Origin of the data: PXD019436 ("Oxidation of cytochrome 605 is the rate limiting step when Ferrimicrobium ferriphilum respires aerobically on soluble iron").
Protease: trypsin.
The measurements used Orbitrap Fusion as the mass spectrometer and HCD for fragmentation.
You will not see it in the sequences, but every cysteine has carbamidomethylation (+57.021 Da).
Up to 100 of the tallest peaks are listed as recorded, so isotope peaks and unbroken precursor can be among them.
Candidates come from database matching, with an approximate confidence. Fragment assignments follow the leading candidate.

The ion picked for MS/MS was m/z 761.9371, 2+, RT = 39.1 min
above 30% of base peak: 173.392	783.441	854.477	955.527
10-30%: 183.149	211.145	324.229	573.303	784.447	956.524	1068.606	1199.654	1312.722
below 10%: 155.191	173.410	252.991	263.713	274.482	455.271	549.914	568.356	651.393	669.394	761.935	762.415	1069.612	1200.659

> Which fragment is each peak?
y5 573.303; y7 +PI 783.441; y8 +A 854.477; y9 +T 955.527; y10 +L 1068.606; y11 +M 1199.654; y12 +L 1312.722; b2 +PI 211.145; b3 +L 324.229; b4 +M 455.271; b5 +L 568.356; b6-18 651.393; a2 183.149; precursor^2 761.935; y7 13C 784.447; y9 13C 956.524; y10 13C 1069.612; y11 13C 1200.659

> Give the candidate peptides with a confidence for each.
PILMLTAPIPATER 0.99

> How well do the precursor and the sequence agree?
The error is +0.5 ppm relative to the theoretical m/z of 761.9367.

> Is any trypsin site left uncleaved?
Zero missed sites.

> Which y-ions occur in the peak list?
y5, y7, y8, y9, y10, y11 and y12.

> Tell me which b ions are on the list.
b2, b3, b4 and b5.